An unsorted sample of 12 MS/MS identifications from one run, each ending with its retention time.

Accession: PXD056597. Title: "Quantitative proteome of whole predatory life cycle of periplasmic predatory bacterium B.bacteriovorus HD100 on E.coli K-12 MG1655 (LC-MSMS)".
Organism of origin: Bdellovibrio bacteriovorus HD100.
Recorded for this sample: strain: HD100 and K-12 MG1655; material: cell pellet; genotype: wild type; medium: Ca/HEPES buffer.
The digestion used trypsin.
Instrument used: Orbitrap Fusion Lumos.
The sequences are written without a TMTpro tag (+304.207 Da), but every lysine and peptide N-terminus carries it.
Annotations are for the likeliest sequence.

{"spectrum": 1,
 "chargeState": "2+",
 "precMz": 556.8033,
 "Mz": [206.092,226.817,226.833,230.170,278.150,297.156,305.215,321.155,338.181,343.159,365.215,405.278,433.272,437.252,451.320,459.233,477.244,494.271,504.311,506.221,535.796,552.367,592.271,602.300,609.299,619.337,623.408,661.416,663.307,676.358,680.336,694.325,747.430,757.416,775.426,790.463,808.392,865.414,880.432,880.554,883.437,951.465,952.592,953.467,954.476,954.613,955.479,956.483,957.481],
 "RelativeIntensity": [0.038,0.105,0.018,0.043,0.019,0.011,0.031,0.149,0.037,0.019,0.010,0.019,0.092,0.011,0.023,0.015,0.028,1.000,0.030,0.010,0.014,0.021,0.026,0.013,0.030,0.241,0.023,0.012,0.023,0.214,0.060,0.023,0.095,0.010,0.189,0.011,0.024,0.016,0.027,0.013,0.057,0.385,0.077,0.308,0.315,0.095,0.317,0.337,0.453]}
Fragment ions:
intact tag: 305.22
y(2)-NH3: 321.16
y(2): 338.18
int. ADGV: 343.16
a(1): 405.28
b(1): 433.27
y(3): 437.25
y(4)-NH3: 477.24
y(4): 494.27
b(2): 504.31
y(5)-NH3: 592.27
y(5): 609.30
b(3): 619.34
y(6)-NH3: 663.31
b(4): 676.36
y(6): 680.34
a(5): 747.43
b(5)-H2O: 757.42
b(5): 775.43
Best hit: QADGVYR
Probability: 0.99
Competing matches: n/a
RT: 32.1 min

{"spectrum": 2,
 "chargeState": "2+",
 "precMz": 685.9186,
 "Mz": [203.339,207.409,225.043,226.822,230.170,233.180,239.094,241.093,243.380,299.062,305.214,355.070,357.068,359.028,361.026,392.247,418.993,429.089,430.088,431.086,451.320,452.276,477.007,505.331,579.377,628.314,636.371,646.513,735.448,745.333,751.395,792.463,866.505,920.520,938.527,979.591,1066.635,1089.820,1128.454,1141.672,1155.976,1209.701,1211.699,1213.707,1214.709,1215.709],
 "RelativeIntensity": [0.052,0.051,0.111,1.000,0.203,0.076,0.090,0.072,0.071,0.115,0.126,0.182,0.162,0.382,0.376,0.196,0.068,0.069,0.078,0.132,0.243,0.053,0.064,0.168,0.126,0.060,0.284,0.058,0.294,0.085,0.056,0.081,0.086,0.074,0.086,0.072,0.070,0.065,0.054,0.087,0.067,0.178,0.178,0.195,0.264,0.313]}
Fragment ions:
intact tag: 305.21
b(1): 392.25
y(1): 451.32
b(2): 505.33
y(2): 579.38
b(3): 636.37
b(5): 792.46
y(5): 866.51
b(6): 920.52
y(6): 979.59
Best hit: SLMVGQK
Probability: 0.99
Competing matches: n/a
RT: 56.9 min

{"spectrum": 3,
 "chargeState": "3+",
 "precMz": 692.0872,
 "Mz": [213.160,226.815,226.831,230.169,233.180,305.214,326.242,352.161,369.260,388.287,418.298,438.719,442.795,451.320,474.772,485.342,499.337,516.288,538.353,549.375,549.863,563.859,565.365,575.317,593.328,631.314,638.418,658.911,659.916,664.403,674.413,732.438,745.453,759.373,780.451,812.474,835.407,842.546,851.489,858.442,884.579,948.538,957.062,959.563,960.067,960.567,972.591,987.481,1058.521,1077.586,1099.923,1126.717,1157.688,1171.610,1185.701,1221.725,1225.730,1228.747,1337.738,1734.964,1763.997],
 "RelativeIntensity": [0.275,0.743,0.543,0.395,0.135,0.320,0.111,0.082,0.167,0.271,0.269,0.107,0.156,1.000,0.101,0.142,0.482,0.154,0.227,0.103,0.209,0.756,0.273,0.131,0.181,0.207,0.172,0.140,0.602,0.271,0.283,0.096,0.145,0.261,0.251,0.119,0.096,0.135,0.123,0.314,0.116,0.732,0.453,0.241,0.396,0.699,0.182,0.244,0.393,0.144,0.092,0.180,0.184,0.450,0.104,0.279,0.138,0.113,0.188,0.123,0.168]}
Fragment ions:
intact tag: 305.21
b(1)++: 369.26
b(2)++: 442.80
y(1): 451.32
y(6)++: 474.77
b(3)++: 499.34
b(4)++: 563.86
y(2): 565.37
y(4): 780.45
b(9)++: 812.47
y(5): 851.49
b(2): 884.58
y(6): 948.54
y(7): 1077.59
b(4): 1126.72
y(9): 1337.74
Best hit: KFIEPASQNK
Probability: 0.99
Competing matches: n/a
RT: 54.6 min

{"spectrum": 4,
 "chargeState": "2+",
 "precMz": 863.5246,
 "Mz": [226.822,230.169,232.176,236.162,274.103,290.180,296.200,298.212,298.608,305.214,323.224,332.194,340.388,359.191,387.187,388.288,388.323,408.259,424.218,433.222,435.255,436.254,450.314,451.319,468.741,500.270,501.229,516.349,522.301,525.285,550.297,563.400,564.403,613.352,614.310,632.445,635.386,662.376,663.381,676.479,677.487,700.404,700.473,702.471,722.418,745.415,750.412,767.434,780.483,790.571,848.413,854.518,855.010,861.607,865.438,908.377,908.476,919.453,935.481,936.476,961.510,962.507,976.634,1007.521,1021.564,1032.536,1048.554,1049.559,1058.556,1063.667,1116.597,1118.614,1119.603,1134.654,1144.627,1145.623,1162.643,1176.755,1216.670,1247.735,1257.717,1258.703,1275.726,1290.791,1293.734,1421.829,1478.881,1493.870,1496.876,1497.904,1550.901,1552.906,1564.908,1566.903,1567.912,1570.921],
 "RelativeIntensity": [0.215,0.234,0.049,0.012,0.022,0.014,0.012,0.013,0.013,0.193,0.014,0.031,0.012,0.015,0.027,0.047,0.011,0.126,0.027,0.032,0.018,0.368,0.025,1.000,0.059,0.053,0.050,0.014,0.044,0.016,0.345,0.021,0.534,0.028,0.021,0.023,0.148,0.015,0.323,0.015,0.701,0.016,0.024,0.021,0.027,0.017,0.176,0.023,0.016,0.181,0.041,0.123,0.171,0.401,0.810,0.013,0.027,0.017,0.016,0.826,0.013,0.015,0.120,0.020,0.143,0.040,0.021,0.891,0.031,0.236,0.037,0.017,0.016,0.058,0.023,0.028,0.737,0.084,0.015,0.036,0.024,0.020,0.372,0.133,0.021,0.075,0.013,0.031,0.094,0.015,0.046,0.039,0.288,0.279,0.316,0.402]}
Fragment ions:
int. SDA: 274.10
int. AIL: 298.21
intact tag: 305.21
int. LSDA: 387.19
a(1): 408.26
b(1): 436.25
y(1): 451.32
a(2): 522.30
b(2): 550.30
y(2): 564.40
a(3): 635.39
b(3): 663.38
y(3): 677.49
a(4): 722.42
b(4): 750.41
y(4): 790.57
b(5)-NH3: 848.41
precursor-H2O++: 854.52
precursor-NH3++: 855.01
y(5): 861.61
b(5): 865.44
a(6): 908.48
b(6)-NH3: 919.45
b(6): 936.48
y(6): 976.63
a(7): 1021.56
b(7)-NH3: 1032.54
b(7): 1049.56
y(7): 1063.67
a(8): 1134.65
b(8)-H2O: 1144.63
b(8)-NH3: 1145.62
b(8): 1162.64
y(8): 1176.76
a(9): 1247.74
b(9)-H2O: 1257.72
b(9)-NH3: 1258.70
b(9): 1275.73
y(9): 1290.79
Best hit: MNLSDAILIK
Probability: 0.99
Competing matches: n/a
RT: 83.9 min

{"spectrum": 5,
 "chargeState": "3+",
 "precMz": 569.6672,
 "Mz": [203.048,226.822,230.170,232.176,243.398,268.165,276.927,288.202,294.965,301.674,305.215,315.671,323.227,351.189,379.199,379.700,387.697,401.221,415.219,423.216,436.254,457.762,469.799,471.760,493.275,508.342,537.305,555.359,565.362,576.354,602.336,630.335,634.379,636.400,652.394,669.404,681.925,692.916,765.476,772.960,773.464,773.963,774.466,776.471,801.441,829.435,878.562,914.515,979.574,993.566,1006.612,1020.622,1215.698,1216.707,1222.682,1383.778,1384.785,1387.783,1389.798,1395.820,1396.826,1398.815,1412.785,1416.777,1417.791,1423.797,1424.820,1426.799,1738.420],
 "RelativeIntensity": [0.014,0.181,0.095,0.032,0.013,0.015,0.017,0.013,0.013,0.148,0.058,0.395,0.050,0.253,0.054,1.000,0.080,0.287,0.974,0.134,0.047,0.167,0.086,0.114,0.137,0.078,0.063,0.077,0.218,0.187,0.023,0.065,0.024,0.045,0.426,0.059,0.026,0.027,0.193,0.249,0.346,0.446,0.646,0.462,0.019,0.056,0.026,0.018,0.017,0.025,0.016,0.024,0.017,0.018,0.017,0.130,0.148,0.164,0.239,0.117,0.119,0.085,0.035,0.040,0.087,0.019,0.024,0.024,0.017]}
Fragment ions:
intact tag: 305.22
b(3)++: 315.67
b(4)++: 351.19
b(5)++: 379.70
b(6)++: 415.22
b(1): 436.25
b(7)++: 471.76
b(2): 493.28
y(2): 508.34
y(3): 565.36
a(3): 602.34
b(3): 630.34
y(4)-H2O: 634.38
y(4): 652.39
y(5): 765.48
b(6): 829.44
y(6): 878.56
y(8): 1006.61
Best hit: MGHAGAIISGGK
Probability: 0.99
Competing matches: n/a
RT: 52.2 min

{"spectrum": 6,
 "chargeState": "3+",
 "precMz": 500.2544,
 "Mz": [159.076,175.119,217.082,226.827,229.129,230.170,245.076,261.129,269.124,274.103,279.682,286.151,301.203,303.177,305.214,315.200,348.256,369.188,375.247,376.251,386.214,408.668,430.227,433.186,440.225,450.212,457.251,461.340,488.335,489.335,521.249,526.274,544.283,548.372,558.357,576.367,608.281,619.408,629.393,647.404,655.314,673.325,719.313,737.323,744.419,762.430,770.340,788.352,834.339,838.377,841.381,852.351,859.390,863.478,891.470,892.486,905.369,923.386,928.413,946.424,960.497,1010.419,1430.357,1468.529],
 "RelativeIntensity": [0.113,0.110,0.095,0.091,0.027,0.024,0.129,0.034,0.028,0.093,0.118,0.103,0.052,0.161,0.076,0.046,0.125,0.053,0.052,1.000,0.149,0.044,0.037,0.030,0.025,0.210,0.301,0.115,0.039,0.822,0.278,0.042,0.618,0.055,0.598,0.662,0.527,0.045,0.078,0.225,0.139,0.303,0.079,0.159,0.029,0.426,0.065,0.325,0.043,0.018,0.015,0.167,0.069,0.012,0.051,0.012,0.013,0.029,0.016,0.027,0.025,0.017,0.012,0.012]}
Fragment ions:
int. SA: 159.08
y(1): 175.12
int. ES: 217.08
y(4)-CH4SO++: 229.13
int. DE: 245.08
y(4)++: 261.13
int. SAD: 274.10
y(2)-NH3: 286.15
y(2): 303.18
intact tag: 305.21
a(1): 348.26
b(1): 376.25
y(3)-CH4SO: 386.21
y(3)-NH3: 433.19
y(3): 450.21
y(4)-CH4SO: 457.25
a(2): 461.34
b(2): 489.34
y(4): 521.25
y(5)-CH4SO: 544.28
a(3): 548.37
b(3)-H2O: 558.36
b(3): 576.37
y(5): 608.28
a(4): 619.41
b(4)-H2O: 629.39
b(4): 647.40
y(6)-CH4SO: 673.33
y(6)-H2O: 719.31
y(6): 737.32
b(5)-H2O: 744.42
b(5): 762.43
y(7)-CH4SO: 788.35
y(7)-H2O: 834.34
y(7): 852.35
y(8)-CH4SO: 859.39
a(6): 863.48
b(6): 891.47
y(8)-H2O: 905.37
y(8): 923.39
y(9)-CH4SO: 946.42
b(7)-H2O: 960.50
y(9): 1010.42
Best hit: AISADESAM(ox)QR
Probability: 0.99
Competing matches: n/a
RT: 35.1 min

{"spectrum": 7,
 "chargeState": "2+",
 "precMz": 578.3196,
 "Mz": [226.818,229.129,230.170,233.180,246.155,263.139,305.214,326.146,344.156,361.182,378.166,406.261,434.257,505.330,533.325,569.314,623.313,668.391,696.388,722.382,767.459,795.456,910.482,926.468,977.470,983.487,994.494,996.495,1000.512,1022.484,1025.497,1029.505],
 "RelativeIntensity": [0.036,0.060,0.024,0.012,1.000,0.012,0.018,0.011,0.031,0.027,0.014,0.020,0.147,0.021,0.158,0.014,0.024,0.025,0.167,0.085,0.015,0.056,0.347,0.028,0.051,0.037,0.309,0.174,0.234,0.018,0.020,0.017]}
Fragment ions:
y(2)-NH3: 229.13
y(2): 246.16
int. VY: 263.14
intact tag: 305.21
y(3)-NH3: 344.16
y(3): 361.18
int. YVD: 378.17
a(1): 406.26
b(1): 434.26
a(2): 505.33
b(2): 533.33
precursor-H2O++: 569.31
y(5): 623.31
a(3): 668.39
b(3): 696.39
y(6): 722.38
a(4): 767.46
b(4): 795.46
b(5): 910.48
Best hit: EVYVDAR
Probability: 0.99
Competing matches: n/a
RT: 43.8 min

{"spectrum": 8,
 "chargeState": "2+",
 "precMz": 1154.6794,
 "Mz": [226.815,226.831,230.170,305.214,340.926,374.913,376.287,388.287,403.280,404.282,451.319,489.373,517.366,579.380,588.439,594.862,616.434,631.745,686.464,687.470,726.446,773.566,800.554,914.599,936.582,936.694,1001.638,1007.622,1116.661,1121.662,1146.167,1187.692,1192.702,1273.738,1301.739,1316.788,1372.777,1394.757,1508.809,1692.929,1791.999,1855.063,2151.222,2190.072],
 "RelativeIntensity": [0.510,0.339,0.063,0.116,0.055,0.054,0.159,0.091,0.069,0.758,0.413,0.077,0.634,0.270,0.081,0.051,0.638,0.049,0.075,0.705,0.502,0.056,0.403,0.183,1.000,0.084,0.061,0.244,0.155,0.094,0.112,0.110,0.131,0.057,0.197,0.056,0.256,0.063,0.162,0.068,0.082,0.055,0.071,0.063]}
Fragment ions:
intact tag: 305.21
a(1): 376.29
b(1): 404.28
y(1): 451.32
a(2): 489.37
b(2): 517.37
y(2): 579.38
a(3): 588.44
b(3): 616.43
b(4): 687.47
y(3): 726.45
b(5): 800.55
b(6): 914.60
y(5): 936.58
b(7): 1001.64
y(6): 1007.62
b(8): 1116.66
y(7): 1121.66
precursor-NH3++: 1146.17
b(9): 1187.69
y(8): 1192.70
a(10): 1273.74
b(10): 1301.74
b(11): 1372.78
y(10): 1394.76
y(11): 1508.81
y(13): 1692.93
y(14): 1792.00
Best hit: VIVAINSDANAPIFQK
Probability: 0.99
Competing matches: n/a
RT: 83.2 min

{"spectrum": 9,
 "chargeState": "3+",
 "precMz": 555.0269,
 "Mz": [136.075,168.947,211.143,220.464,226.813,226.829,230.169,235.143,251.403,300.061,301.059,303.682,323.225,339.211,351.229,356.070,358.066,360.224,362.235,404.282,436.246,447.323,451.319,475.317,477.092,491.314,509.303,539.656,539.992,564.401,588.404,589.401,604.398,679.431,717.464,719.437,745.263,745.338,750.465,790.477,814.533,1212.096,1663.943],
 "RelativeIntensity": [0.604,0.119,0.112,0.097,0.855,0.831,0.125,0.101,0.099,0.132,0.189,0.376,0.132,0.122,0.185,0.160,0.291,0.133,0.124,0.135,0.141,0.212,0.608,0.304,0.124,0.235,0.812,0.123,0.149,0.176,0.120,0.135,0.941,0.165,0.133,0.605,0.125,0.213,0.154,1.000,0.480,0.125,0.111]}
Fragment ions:
y(1): 451.32
b(2): 491.31
y(2): 564.40
b(3): 604.40
y(3): 679.43
y(4): 750.47
b(5): 814.53
Best hit: SVLPIVADIK
Probability: 0.98
Competing matches: n/a
RT: 85.8 min

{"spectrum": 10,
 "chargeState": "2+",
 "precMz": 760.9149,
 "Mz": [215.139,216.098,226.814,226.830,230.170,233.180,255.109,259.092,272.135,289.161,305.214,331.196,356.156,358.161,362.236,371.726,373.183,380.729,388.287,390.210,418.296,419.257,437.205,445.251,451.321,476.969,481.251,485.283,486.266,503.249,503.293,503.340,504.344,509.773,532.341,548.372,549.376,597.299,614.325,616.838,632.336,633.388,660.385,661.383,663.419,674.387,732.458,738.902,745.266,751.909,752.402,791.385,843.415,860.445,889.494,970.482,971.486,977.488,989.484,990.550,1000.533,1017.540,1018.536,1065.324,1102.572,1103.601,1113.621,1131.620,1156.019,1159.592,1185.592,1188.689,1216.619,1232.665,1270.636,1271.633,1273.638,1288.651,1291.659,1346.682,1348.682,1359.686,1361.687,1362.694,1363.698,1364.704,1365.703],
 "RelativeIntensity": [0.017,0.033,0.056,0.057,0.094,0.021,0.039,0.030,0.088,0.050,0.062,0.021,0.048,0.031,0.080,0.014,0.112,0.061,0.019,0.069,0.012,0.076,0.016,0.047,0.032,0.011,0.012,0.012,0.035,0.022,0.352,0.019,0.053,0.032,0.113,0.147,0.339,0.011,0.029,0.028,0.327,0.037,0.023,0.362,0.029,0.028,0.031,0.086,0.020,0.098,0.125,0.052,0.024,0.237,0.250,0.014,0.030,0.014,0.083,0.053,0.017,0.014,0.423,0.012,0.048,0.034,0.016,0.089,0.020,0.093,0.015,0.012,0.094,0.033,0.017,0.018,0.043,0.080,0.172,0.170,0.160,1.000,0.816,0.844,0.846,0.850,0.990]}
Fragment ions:
y(2)-NH3: 272.14
y(2): 289.16
intact tag: 305.21
int. EVE: 358.16
b(1): 362.24
y(3)-NH3: 373.18
y(3): 390.21
b(2): 419.26
y(4)-H2O: 485.28
y(4)-NH3: 486.27
y(4): 503.29
a(3): 504.34
b(3): 532.34
y(5)-H2O: 614.33
y(5): 632.34
a(4): 633.39
b(4): 661.38
precursor-H2O++: 751.91
precursor-NH3++: 752.40
y(7)-NH3: 843.42
y(7): 860.45
b(6): 889.49
y(8)-H2O: 971.49
y(8): 989.48
b(7)-H2O: 1000.53
b(7): 1018.54
y(9): 1102.57
b(8): 1131.62
y(10): 1159.59
b(9): 1232.67
Best hit: GGLEVEEITNR
Probability: 0.99
Competing matches: n/a
RT: 57.8 min

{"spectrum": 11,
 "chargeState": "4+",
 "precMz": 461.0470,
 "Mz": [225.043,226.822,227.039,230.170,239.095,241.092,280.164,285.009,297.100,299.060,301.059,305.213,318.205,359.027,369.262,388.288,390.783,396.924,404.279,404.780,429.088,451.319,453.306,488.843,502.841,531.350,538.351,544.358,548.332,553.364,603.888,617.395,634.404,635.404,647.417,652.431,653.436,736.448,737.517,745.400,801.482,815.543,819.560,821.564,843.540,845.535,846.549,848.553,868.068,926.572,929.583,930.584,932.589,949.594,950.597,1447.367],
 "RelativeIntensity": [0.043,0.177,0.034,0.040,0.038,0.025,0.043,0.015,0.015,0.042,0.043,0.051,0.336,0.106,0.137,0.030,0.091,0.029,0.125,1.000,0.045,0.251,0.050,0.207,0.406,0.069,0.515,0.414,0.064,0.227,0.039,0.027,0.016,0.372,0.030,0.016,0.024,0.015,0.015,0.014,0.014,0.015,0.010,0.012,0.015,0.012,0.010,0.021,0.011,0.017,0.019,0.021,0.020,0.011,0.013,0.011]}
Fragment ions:
intact tag: 305.21
y(3)++: 318.21
b(1)++: 369.26
b(2)++: 404.78
y(1): 451.32
b(3)++: 453.31
b(4)++: 502.84
y(2): 538.35
b(5)-H2O++: 544.36
b(5)++: 553.36
b(6)++: 603.89
y(3)-H2O: 617.40
y(3): 635.40
y(4): 736.45
b(1): 737.52
Best hit: KAPVTTPSK
Probability: 0.99
Competing matches: n/a
RT: 45.7 min

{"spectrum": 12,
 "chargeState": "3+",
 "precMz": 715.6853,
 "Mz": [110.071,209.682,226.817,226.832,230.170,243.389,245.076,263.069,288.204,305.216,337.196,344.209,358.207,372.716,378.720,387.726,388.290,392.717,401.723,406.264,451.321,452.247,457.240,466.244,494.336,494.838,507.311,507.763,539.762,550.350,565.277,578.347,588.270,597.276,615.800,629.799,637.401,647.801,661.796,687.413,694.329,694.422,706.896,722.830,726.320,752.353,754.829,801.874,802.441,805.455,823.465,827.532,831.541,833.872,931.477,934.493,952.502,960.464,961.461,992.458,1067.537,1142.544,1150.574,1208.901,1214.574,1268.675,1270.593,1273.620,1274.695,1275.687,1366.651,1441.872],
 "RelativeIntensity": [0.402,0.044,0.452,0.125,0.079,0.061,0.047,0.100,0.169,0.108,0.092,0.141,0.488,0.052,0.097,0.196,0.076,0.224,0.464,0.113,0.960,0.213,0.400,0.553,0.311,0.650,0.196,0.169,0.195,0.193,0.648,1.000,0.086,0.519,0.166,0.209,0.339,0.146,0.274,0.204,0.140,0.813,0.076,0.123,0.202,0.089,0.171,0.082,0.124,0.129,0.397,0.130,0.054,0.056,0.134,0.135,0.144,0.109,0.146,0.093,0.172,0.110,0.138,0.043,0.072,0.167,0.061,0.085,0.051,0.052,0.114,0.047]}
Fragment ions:
immonium H: 110.07
int. DE: 245.08
int. M(ox)D: 263.07
intact tag: 305.22
b(4)++: 358.21
b(5)-H2O++: 392.72
b(5)++: 401.72
b(1): 406.26
y(1): 451.32
b(6)-H2O++: 457.24
b(6)++: 466.24
b(2): 507.31
b(7)++: 539.76
a(3): 550.35
b(3): 578.35
b(8)-H2O++: 588.27
b(8)++: 597.28
y(2): 637.40
b(9)++: 661.80
y(3): 694.42
b(10)++: 726.32
b(11)++: 754.83
b(5): 802.44
y(4)-H2O: 805.46
y(4): 823.47
b(6): 931.48
y(5)-H2O: 934.49
y(5): 952.50
y(6): 1067.54
y(7)-CH4SO: 1150.57
y(7): 1214.57
y(9)-CH4SO: 1366.65
Best hit: TTAHSEM(ox)DEEGWK
Probability: 0.99
Competing matches: n/a
RT: 44.3 min